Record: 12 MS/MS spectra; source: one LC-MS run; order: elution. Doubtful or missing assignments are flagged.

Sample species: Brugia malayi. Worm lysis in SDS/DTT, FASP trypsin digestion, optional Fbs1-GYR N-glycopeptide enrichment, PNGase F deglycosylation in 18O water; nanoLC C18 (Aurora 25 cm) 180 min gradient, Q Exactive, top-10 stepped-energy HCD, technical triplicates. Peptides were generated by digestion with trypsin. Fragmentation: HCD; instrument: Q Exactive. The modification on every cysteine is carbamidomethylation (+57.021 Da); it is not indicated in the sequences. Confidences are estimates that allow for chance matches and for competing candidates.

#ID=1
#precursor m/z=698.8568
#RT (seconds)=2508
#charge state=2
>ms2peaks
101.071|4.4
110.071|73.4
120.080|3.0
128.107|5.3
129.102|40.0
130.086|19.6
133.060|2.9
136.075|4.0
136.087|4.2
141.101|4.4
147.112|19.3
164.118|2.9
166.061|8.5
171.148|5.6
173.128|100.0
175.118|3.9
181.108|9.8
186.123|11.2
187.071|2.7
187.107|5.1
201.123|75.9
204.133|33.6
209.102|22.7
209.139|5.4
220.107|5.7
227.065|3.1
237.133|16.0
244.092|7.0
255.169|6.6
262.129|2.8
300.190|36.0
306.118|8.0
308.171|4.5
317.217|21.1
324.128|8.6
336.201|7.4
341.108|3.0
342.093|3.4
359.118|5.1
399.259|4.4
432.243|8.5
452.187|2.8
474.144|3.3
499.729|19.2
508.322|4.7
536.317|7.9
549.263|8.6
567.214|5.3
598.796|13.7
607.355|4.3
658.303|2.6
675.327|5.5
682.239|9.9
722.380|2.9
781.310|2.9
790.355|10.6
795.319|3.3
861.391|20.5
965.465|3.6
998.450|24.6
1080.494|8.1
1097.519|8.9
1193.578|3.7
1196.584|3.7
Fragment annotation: [(147.112, "y1"), (204.133, "y2"), (317.217, "y3"), (432.243, "y4"), (675.327, "y6"), (790.355, "y7"), (861.391, "y8"), (998.450, "y9"), (499.729, "y9++"), (1097.519, "y10"), (549.263, "y10++"), (1196.584, "y11"), (598.796, "y11++"), (201.123, "b2"), (300.190, "b3"), (399.259, "b4"), (536.317, "b5"), (607.355, "b6"), (722.380, "b7"), (965.465, "b9"), (1080.494, "b10"), (1193.578, "b11"), (129.102, "y1-H2O"), (130.086, "y1-NH3"), (186.123, "y2-H2O"), (187.107, "y2-NH3"), (658.303, "y6-NH3"), (173.128, "a2"), (508.322, "a5"), (181.108, "int. HA-CO"), (187.071, "int. AD"), (209.102, "int. HA"), (209.139, "int. VH-CO"), (237.133, "int. VH"), (244.092, "int. DQ"), (308.171, "int. VHA"), (324.128, "int. HAD"), (336.201, "int. VVH"), (359.118, "int. DQD"), (452.187, "int. HADQ"), (474.144, "int. DQDD"), (101.071, "imm Q"), (110.071, "imm H")]
Best hit: SIVVHADQDDLGK
Match confidence: very high
Runners-up: none found
Formula: C59H97N17O22
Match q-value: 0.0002
Observed mass: 1395.699 Da

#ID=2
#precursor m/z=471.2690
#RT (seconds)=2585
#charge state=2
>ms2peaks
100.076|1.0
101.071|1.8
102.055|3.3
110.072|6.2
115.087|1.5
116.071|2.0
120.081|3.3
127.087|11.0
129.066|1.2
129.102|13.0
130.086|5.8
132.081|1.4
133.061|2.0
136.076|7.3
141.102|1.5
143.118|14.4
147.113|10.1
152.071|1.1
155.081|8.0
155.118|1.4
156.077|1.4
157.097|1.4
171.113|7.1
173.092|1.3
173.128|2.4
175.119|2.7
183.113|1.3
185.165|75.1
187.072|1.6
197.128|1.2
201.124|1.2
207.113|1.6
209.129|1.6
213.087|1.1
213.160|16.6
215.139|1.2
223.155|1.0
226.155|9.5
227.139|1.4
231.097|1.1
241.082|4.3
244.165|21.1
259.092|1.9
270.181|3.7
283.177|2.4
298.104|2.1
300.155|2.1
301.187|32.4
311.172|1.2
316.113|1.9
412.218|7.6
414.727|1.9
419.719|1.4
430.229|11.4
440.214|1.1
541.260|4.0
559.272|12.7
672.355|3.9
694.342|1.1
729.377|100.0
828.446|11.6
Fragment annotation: [(147.113, "y1"), (244.165, "y2"), (301.187, "y3"), (430.229, "y4"), (559.272, "y5"), (672.355, "y6"), (729.377, "y7"), (828.446, "y8"), (414.727, "y8++"), (213.160, "b2"), (270.181, "b3"), (129.102, "y1-H2O"), (130.086, "y1-NH3"), (226.155, "y2-H2O"), (227.139, "y2-NH3"), (283.177, "y3-H2O"), (412.218, "y4-H2O"), (541.260, "y5-H2O"), (185.165, "a2"), (127.087, "int. GP-CO"), (143.118, "int. GI-CO"), (155.081, "int. GP"), (157.097, "int. VG"), (171.113, "int. GI"), (187.072, "int. EG"), (231.097, "int. EE-CO"), (241.082, "int. EE-H2O"), (259.092, "int. EE"), (298.104, "int. EEG-H2O"), (300.155, "int. GIE"), (316.113, "int. EEG"), (102.055, "imm E")]
Best hit: LVGIEEGPK
Match confidence: very high
Runners-up: none found
Formula: C42H72N10O14
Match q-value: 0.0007
Observed mass: 940.523 Da

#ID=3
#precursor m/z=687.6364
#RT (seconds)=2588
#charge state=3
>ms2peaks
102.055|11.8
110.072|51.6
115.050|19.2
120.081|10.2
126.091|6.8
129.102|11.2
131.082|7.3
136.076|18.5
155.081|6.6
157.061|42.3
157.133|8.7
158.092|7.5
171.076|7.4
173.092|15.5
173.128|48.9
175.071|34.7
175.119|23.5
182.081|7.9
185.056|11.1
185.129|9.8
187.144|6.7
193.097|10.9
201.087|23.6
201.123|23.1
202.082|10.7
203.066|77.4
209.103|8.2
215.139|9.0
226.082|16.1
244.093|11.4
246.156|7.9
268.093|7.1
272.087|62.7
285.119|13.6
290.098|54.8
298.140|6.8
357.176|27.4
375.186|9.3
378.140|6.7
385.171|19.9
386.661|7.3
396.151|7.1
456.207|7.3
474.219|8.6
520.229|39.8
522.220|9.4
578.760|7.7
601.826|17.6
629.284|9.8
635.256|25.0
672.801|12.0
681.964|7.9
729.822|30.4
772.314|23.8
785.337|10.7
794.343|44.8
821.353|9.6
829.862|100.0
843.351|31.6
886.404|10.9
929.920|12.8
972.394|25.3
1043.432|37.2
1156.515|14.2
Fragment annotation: [(175.119, "y1"), (246.156, "y2"), (520.229, "y4"), (635.256, "y5"), (772.314, "y6"), (386.661, "y6++"), (843.351, "y7"), (972.394, "y8"), (1043.432, "y9"), (522.220, "y9++"), (1156.515, "y10"), (578.760, "y10++"), (629.284, "y11++"), (672.801, "y12++"), (729.822, "y13++"), (794.343, "y14++"), (829.862, "y15++"), (886.404, "y16++"), (929.920, "y17++"), (203.066, "b2"), (290.098, "b3"), (474.219, "b5"), (158.092, "y1-NH3"), (785.337, "y14-H2O++"), (821.353, "y15-NH3++"), (185.056, "b2-H2O"), (272.087, "b3-H2O"), (385.171, "b4-H2O"), (456.207, "b5-H2O"), (175.071, "a2"), (681.964, "parent-NH3+++"), (157.133, "int. LA-CO"), (173.092, "int. AE-CO"), (173.128, "int. SL-CO"), (185.129, "int. LA"), (187.144, "int. TL-CO"), (201.087, "int. AE"), (201.123, "int. SL"), (202.082, "int. NS"), (209.103, "int. AH"), (215.139, "int. TL"), (226.082, "int. EN-H2O"), (244.093, "int. EN"), (102.055, "imm E"), (110.072, "imm H")]
Best hit: SDSLAENSTLAEAHDNCAR
Match confidence: very high
Runners-up: none found
Formula: C80H129N27O35S
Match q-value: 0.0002
Observed mass: 2059.887 Da

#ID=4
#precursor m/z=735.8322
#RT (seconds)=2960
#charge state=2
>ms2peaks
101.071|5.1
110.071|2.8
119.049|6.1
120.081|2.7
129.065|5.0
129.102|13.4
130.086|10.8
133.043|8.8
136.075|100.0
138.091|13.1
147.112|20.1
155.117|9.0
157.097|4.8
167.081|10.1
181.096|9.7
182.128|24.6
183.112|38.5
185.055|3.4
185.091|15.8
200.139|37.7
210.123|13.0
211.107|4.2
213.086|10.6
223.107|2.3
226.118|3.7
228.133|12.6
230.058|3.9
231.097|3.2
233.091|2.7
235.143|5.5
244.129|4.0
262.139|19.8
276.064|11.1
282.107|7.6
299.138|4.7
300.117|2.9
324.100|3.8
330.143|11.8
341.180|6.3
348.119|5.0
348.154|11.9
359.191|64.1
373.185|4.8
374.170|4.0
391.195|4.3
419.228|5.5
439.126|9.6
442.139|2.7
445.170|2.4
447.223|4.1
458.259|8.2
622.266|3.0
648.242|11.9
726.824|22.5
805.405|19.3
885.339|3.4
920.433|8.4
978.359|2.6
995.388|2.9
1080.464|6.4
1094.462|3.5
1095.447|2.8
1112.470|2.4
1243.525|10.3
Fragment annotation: [(147.112, "y1"), (262.139, "y2"), (359.191, "y3"), (458.259, "y4"), (805.405, "y7"), (920.433, "y8"), (1080.464, "y9"), (1243.525, "y10"), (622.266, "y10++"), (228.133, "b2"), (391.195, "b3"), (1112.470, "b9"), (129.102, "y1-H2O"), (130.086, "y1-NH3"), (244.129, "y2-H2O"), (341.180, "y3-H2O"), (210.123, "b2-H2O"), (211.107, "b2-NH3"), (373.185, "b3-H2O"), (374.170, "b3-NH3"), (648.242, "b5-H2O"), (995.388, "b8-H2O"), (1094.462, "b9-H2O"), (1095.447, "b9-NH3"), (101.071, "a1"), (200.139, "a2"), (726.824, "parent-H2O++"), (157.097, "int. PS-CO"), (167.081, "int. PS-H2O"), (185.091, "int. PS"), (213.086, "int. DP"), (276.064, "int. CD"), (282.107, "int. DPS-H2O"), (300.117, "int. DPS"), (324.100, "int. YC"), (330.143, "int. PSY-H2O"), (348.154, "int. PSY"), (439.126, "int. YCD"), (447.223, "int. PSYV"), (133.043, "imm C(cam)"), (136.075, "imm Y")]
Best hit: QVYCDPSYVPDK
Match confidence: very high
Runners-up: none found
Formula: C65H95N15O22S
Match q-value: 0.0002
Observed mass: 1469.650 Da

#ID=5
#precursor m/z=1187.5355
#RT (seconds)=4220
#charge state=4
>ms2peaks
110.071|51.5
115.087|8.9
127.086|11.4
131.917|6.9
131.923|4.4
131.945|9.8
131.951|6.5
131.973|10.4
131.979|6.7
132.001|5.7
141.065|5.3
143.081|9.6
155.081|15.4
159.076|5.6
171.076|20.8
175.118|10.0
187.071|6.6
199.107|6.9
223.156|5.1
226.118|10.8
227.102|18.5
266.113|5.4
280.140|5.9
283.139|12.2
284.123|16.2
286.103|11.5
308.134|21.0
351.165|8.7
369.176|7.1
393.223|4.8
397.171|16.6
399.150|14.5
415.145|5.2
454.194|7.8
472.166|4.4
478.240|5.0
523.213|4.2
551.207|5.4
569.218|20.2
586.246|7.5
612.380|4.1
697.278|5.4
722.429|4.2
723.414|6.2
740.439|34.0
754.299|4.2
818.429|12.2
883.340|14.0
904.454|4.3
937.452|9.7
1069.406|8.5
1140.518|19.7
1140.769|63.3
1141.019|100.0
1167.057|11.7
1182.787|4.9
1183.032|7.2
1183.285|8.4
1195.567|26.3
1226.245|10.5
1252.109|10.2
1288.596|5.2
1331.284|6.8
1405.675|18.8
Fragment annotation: no ion series assigned
Best hit: unassigned
Observed mass: 4746.113 Da

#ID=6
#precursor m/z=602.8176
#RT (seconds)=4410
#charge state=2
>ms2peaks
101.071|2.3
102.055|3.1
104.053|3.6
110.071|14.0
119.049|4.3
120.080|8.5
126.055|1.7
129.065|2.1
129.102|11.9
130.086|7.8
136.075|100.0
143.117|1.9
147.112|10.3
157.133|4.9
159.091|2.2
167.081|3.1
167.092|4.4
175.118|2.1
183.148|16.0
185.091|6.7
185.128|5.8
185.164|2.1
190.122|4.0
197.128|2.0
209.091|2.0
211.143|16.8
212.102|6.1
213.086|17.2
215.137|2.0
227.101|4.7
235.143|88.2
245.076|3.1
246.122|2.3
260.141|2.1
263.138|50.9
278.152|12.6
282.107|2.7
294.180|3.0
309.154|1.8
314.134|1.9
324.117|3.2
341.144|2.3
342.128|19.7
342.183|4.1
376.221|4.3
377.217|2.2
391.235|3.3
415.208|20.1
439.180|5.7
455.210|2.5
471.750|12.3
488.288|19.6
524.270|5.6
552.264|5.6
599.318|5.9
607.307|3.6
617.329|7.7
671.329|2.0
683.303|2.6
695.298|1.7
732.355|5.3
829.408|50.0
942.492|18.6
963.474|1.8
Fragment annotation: [(147.112, "y1"), (278.152, "y2"), (391.235, "y3"), (488.288, "y4"), (617.329, "y5"), (732.355, "y6"), (829.408, "y7"), (415.208, "y7++"), (942.492, "y8"), (471.750, "y8++"), (263.138, "b2"), (376.221, "b3"), (129.102, "y1-H2O"), (130.086, "y1-NH3"), (260.141, "y2-H2O"), (599.318, "y5-H2O"), (235.143, "a2"), (183.148, "int. LP-CO"), (185.091, "int. PD-CO"), (209.091, "int. EP-H2O"), (211.143, "int. LP"), (213.086, "int. PD"), (227.101, "int. EP"), (245.076, "int. DE"), (324.117, "int. PDE-H2O"), (342.128, "int. PDE"), (342.183, "int. PLM"), (439.180, "int. PDEP"), (455.210, "int. LPDE"), (552.264, "int. PDEPL"), (683.303, "int. PDEPLM"), (102.055, "imm E"), (104.053, "imm M"), (136.075, "imm Y")]
Best hit: YVLPDEPLMK
Match confidence: very high
Runners-up: none found
Formula: C56H89N11O16S
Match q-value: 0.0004
Observed mass: 1203.621 Da

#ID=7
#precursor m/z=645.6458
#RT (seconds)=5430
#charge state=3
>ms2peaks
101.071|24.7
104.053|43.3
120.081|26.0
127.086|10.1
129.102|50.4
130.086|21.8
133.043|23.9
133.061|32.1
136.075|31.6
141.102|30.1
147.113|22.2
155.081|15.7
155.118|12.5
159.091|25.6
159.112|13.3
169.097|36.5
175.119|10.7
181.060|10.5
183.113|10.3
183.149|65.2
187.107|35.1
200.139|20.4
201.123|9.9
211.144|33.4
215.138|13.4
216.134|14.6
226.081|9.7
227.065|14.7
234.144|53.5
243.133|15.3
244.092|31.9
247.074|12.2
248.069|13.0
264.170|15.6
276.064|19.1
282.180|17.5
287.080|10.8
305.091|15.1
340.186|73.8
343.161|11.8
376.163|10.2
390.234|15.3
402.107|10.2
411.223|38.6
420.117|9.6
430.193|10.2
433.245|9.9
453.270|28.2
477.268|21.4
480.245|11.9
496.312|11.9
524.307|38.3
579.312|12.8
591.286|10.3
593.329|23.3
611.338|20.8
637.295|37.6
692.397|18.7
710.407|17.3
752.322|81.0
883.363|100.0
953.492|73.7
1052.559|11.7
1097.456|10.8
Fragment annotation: [(147.113, "y1"), (234.144, "y2"), (390.234, "y4"), (477.268, "y5"), (637.295, "y6"), (752.322, "y7"), (883.363, "y8"), (1097.456, "y10"), (169.097, "b2"), (282.180, "b3"), (411.223, "b4"), (524.307, "b5"), (611.338, "b6"), (710.407, "b7"), (953.492, "b9"), (1052.559, "b10"), (129.102, "y1-H2O"), (130.086, "y1-NH3"), (216.134, "y2-H2O"), (187.107, "y4-NH3++"), (264.170, "b3-H2O"), (593.329, "b6-H2O"), (692.397, "b7-H2O"), (141.102, "a2"), (496.312, "a5"), (183.113, "int. LS-H2O"), (183.149, "int. PI-CO"), (201.123, "int. LS"), (211.144, "int. PI"), (215.138, "int. IE-CO"), (243.133, "int. IE"), (244.092, "int. QD"), (247.074, "int. MD"), (248.069, "int. CS"), (276.064, "int. DC"), (287.080, "int. CSG-H2O"), (305.091, "int. CSG"), (340.186, "int. PIE"), (343.161, "int. VQD"), (420.117, "int. DCSG"), (430.193, "int. SVQD"), (453.270, "int. PIEL"), (101.071, "imm Q"), (104.053, "imm M"), (133.043, "imm C(cam)")]
Best hit: APIELSVQDVMDCSGVSK
Match confidence: very high
Runners-up: none found
Formula: C80H135N21O30S2
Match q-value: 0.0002
Observed mass: 1933.916 Da

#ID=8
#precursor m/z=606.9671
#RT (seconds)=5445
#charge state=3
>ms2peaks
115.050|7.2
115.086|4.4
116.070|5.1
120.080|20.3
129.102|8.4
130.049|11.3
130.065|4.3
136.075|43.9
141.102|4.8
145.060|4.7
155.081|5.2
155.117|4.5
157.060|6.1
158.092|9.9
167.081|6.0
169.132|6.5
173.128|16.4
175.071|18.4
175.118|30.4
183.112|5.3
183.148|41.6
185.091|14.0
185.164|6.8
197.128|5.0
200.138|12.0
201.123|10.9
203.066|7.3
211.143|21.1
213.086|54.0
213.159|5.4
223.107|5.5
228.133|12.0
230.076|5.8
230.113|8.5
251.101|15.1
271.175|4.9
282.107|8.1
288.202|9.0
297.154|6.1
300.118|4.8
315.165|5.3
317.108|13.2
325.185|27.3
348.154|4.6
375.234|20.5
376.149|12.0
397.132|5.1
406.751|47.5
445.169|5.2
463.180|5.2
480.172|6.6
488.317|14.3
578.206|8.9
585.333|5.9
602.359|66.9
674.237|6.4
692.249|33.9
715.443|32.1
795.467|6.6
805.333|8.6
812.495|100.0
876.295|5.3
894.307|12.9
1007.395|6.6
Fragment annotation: [(175.118, "y1"), (288.202, "y2"), (375.234, "y3"), (488.317, "y4"), (602.359, "y5"), (715.443, "y6"), (812.495, "y7"), (406.751, "y7++"), (203.066, "b2"), (300.118, "b3"), (578.206, "b5"), (894.307, "b9"), (1007.395, "b10"), (158.092, "y1-NH3"), (271.175, "y2-NH3"), (585.333, "y5-NH3"), (795.467, "y7-NH3"), (282.107, "b3-H2O"), (397.132, "b4-H2O"), (876.295, "b9-H2O"), (175.071, "a2"), (115.050, "int. GG"), (145.060, "int. SG"), (167.081, "int. SP-H2O"), (173.128, "int. IS-CO"), (183.112, "int. IS-H2O"), (183.148, "int. IP-CO"), (185.091, "int. SP"), (200.138, "int. LN-CO"), (201.123, "int. IS"), (211.143, "int. IP"), (213.086, "int. PD"), (223.107, "int. YS-CO"), (228.133, "int. LN"), (230.076, "int. GGD"), (251.101, "int. YS"), (297.154, "int. NIS-H2O"), (315.165, "int. NIS"), (317.108, "int. SGGD"), (325.185, "int. PLN"), (376.149, "int. PDY"), (463.180, "int. SPDY"), (136.075, "imm Y")]
Best hit: DSPDYSGGDIPLNISIR
Match confidence: very high
Runners-up: none found
Formula: C78H123N21O29
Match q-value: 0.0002
Observed mass: 1817.879 Da

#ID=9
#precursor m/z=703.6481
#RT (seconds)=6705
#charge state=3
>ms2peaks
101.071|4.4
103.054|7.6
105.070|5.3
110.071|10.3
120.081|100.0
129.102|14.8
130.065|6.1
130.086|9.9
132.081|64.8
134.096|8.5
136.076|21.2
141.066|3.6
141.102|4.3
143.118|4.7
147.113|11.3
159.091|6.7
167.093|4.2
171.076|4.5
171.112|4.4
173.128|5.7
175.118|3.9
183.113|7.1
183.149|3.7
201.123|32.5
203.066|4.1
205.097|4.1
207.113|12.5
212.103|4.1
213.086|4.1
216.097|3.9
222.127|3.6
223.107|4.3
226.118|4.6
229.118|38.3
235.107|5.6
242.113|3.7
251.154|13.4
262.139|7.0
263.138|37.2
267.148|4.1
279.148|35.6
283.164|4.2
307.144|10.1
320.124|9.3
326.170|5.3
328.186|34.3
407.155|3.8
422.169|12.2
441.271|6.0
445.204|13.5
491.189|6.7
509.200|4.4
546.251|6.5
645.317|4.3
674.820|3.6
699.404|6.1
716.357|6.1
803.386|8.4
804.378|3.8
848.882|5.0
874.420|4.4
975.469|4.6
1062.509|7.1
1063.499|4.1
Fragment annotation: no ion series assigned
Best hit: no peptide assigned
Observed mass: 2107.922 Da

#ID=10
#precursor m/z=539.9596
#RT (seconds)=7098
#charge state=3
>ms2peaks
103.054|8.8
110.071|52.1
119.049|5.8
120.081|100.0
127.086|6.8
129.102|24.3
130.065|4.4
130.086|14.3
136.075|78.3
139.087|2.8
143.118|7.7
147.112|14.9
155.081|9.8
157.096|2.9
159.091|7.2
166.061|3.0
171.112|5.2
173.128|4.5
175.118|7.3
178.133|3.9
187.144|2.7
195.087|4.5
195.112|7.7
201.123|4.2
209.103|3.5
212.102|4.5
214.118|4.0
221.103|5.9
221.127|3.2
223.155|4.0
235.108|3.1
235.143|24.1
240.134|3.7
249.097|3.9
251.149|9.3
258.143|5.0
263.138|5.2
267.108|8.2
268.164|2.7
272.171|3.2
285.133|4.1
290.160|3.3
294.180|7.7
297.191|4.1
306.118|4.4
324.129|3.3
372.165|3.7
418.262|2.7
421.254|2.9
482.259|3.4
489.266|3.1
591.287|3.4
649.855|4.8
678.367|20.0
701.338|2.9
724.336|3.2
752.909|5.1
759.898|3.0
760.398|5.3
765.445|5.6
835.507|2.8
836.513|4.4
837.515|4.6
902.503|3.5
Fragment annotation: [(147.112, "y1"), (294.180, "y2"), (482.259, "y4"), (765.445, "y7"), (902.503, "y8"), (649.855, "y12++"), (678.367, "y13++"), (759.898, "y14++"), (263.138, "b2"), (129.102, "y1-H2O"), (130.086, "y1-NH3"), (235.143, "a2"), (127.086, "int. GP-CO"), (143.118, "int. GI-CO"), (155.081, "int. GP"), (171.112, "int. GI"), (173.128, "int. LS-CO"), (195.087, "int. HG"), (201.123, "int. LS"), (212.102, "int. GPG"), (249.097, "int. EH-H2O"), (267.108, "int. EH"), (268.164, "int. PGI"), (306.118, "int. EHG-H2O"), (324.129, "int. EHG"), (421.254, "int. HGIL"), (591.287, "int. PGIEHG"), (110.071, "imm H"), (120.081, "imm F"), (136.075, "imm Y"), (760.398, "y14++ iso1")]
Best hit: VYGPGIEHGILSTFK
Match confidence: very high
Runners-up: none found
Formula: C76H116N18O21
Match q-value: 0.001
Observed mass: 1616.857 Da

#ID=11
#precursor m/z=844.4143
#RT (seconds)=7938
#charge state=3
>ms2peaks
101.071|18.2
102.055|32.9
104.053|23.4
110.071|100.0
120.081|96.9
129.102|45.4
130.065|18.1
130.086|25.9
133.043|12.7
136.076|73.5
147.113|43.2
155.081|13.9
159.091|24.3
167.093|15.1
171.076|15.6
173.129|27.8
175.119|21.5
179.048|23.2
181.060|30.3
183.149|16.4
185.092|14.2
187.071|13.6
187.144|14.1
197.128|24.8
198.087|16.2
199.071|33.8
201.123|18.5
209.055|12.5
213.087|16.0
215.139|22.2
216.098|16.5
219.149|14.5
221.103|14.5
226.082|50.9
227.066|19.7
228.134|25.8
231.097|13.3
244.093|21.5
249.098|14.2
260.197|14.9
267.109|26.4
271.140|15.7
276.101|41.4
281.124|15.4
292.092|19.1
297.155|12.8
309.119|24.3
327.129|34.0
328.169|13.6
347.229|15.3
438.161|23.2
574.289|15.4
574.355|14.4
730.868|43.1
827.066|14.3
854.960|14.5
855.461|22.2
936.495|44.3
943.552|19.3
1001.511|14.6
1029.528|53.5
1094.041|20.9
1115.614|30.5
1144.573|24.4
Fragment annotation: [(147.113, "y1"), (260.197, "y2"), (347.229, "y3"), (574.355, "y5"), (943.552, "y9"), (854.960, "y16++"), (936.495, "y17++"), (1029.528, "y19++"), (1094.041, "y20++"), (1144.573, "y21++"), (244.093, "b2"), (129.102, "y1-H2O"), (130.086, "y1-NH3"), (226.082, "b2-H2O"), (227.066, "b2-NH3"), (327.129, "b3-H2O"), (102.055, "a1"), (216.098, "a2"), (271.140, "int. VNG"), (101.071, "imm Q"), (110.071, "imm H"), (136.076, "imm Y"), (855.461, "y16++ iso1")]
Best hit: ENTEGEYSGIEHEIVNGVVQSIK
Match confidence: high
Runners-up: none found
Formula: C108H171N29O41
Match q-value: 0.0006
Observed mass: 2530.221 Da

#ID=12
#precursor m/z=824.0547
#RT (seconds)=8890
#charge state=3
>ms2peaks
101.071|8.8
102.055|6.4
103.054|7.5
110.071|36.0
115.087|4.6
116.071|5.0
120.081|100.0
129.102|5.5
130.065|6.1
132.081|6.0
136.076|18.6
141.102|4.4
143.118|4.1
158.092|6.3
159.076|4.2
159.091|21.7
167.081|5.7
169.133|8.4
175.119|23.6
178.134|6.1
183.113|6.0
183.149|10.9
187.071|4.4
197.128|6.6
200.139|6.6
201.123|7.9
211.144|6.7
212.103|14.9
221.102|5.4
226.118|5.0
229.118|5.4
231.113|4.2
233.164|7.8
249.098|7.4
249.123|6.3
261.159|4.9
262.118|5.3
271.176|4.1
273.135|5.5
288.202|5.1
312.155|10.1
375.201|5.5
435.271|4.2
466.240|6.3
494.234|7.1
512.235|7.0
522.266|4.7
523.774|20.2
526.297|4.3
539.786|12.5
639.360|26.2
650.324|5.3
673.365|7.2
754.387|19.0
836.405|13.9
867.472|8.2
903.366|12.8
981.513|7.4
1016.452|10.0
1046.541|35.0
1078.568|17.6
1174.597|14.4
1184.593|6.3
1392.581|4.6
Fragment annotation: [(175.119, "y1"), (288.202, "y2"), (435.271, "y3"), (639.360, "y5"), (754.387, "y6"), (867.472, "y7"), (981.513, "y8"), (1078.568, "y9"), (539.786, "y9++"), (229.118, "b2"), (494.234, "b4"), (903.366, "b7"), (1016.452, "b8"), (1392.581, "b11"), (158.092, "y1-NH3"), (271.176, "y2-NH3"), (201.123, "a2"), (466.240, "a4"), (212.103, "int. PN"), (233.164, "int. IF-CO"), (261.159, "int. IF"), (262.118, "int. FN"), (375.201, "int. IFN"), (101.071, "imm Q"), (110.071, "imm H"), (120.081, "imm F"), (136.076, "imm Y")]
Best hit: LDQHYMDIFNDPNIDGFFLR
Match confidence: very high
Runners-up: none found
Formula: C113H160N28O33S
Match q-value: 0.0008
Observed mass: 2469.142 Da